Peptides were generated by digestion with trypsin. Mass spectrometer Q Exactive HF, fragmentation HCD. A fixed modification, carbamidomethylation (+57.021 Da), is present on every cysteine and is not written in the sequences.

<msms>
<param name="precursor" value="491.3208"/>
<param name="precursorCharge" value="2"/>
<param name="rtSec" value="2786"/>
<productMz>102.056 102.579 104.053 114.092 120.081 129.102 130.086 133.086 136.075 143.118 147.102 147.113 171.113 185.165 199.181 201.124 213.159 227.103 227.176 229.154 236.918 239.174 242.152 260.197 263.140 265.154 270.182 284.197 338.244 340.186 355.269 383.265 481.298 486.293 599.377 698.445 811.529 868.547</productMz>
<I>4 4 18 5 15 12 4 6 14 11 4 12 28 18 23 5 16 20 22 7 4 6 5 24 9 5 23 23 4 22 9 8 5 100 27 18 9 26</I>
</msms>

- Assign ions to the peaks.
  [(147.113, "y1"), (260.197, "y2"), (486.293, "y4"), (599.377, "y5"), (698.445, "y6"), (811.529, "y7"), (868.547, "y8"), (171.113, "b2"), (284.197, "b3"), (383.265, "b4"), (129.102, "y1-H2O"), (130.086, "y1-NH3"), (143.118, "a2"), (355.269, "a4"), (185.165, "LV-CO internal"), (213.159, "LV internal"), (227.103, "PE internal"), (270.182, "GLV internal"), (340.186, "IPE internal"), (102.056, "imm. E")]

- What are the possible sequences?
  IGLVIPELK
Confidence: very high
Lower-ranked matches: none in contention

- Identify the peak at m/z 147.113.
  Identity of m/z 147.113: y1 - the last residue (K), charge 1+.